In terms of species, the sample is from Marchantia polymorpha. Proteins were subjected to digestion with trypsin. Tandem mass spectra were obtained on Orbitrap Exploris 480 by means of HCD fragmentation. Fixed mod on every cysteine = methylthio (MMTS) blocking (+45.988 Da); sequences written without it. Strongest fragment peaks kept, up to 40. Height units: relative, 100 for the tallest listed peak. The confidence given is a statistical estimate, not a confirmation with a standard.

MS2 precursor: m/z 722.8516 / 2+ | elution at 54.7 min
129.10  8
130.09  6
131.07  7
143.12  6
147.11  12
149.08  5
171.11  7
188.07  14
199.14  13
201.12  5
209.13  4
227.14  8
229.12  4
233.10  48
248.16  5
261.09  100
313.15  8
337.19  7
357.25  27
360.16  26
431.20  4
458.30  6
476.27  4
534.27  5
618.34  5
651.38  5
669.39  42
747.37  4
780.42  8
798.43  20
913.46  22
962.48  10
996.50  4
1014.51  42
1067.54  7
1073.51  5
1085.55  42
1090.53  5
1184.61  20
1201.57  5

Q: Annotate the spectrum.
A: 129.10 y1-H2O, 130.09 y1-NH3, 143.12 int VA-CO, 147.11 y1, 171.11 int VA, 201.12 int EV-CO, 229.12 int EV, 233.10 a2, 261.09 b2, 313.15 int PNT, 357.25 y3, 360.16 b3, 431.20 b4, 458.30 y4, 534.27 y10-H2O++, 651.38 y6-H2O, 669.39 y6, 780.42 y7-H2O, 798.43 y7, 913.46 y8, 996.50 y9-H2O, 1014.51 y9, 1067.54 y10-H2O, 1085.55 y10, 1184.61 y11

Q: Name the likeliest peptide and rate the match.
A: MEVATDEPNTPIK (secure)